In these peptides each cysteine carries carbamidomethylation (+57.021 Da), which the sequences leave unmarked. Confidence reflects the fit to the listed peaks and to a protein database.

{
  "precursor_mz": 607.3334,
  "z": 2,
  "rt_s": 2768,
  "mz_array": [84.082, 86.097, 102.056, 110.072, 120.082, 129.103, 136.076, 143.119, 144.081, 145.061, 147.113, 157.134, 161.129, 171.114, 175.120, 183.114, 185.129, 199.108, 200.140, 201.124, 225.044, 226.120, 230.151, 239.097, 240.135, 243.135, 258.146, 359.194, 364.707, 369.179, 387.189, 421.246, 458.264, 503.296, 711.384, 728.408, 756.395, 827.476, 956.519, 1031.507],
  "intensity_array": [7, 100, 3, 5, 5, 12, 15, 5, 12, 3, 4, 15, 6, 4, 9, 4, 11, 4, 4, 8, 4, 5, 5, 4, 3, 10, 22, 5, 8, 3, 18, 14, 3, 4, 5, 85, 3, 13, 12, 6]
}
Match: SGIEVPQSIQR
Reliability: secure
Mods: none
Monoisotopic mass: 1212.6463 Da
Error: +4.9 ppm
Intensity explained: 71%
Cleavages seen: 6 of 10
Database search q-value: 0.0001
Order not shown by the fragments: S1-G2, P6-Q7, S8-Q10
Fragment ions:
mz,ion
86.097,imm. L/I
728.408,y6+
258.146,b3+
387.189,b4+
827.476,y7+
956.519,y8+
243.135,internal IE
175.120,y1+
364.707,y6++
201.124,internal SI
359.194,a4+
226.120,internal PQ
230.151,a3+
143.119,internal GI-CO
711.384,y6-NH3+
503.296,y4+
171.114,internal GI
183.114,internal SI-H2O
369.179,b4-H2O+
240.135,b3-H2O+
145.061,b2+
102.056,imm. E

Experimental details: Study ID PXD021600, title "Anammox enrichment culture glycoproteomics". Species in the dataset: Candidatus Kuenenia stuttgartensis and Candidatus Brocadia sapporoensis. Sample details: material: enrichment culture biomass. The protease here was trypsin. MS2 spectra: HCD, acquired on Q Exactive.